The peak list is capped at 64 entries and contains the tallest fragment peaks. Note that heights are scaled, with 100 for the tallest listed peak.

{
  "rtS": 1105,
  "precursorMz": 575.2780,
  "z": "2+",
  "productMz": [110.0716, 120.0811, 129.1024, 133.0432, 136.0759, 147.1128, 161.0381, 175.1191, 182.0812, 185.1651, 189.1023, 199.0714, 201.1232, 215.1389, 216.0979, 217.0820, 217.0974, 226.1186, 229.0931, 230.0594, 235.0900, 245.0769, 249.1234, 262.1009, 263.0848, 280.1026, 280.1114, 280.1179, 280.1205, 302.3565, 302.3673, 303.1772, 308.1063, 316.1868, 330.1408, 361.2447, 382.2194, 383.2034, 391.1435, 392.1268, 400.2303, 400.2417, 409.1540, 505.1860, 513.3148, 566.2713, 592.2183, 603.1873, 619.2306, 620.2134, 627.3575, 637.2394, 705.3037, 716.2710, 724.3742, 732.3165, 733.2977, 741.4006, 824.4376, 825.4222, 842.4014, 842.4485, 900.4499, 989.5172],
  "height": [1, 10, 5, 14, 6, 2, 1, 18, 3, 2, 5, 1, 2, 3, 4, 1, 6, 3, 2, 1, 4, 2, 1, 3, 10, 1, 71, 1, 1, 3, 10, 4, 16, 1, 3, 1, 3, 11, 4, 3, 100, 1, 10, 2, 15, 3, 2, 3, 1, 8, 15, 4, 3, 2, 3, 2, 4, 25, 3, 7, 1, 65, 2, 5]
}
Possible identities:
- C[Carbamidomethyl]FTNNIPQR - 0.99
Mods: carbamidomethylation on C1
Formula: C48H76N16O15S
Theoretical neutral mass: 1148.5397 Da
Precursor mass error: +1.5 ppm
Explained intensity: 82%
Source protein: DNA gyrase subunit B (gyrB, A0A378K0N5)
Location: 269-277
Order not fixed by the main ion series: none
Explained peaks: 175.1191 = y1 | 303.1772 = y2 | 400.2303 = y3 | 513.3148 = y4 | 627.3575 = y5 | 741.4006 = y6 | 842.4485 = y7 | 989.5172 = y8 | 308.1063 = b2 | 409.1540 = b3 | 637.2394 = b5 | 382.2194 = y3-H2O | 383.2034 = y3-NH3 | 724.3742 = y6-NH3 | 824.4376 = y7-H2O | 825.4222 = y7-NH3 | 391.1435 = b3-H2O | 505.1860 = b4-H2O | 619.2306 = b5-H2O | 620.2134 = b5-NH3 | 732.3165 = b6-H2O | 733.2977 = b6-NH3 | 133.0432 = a1 | 280.1114 = a2 | 566.2713 = precursor-H2O++ | 216.0979 = int. TN | 226.1186 = int. PQ | 229.0931 = int. NN | 249.1234 = int. FT | 330.1408 = int. TNN | 120.0811 = immonium F

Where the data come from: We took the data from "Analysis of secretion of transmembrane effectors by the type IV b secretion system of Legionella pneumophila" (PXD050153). The sample originates from Legionella pneumophila. Digestion enzyme: trypsin. Recorded with HCD fragmentation (instrument: Q Exactive).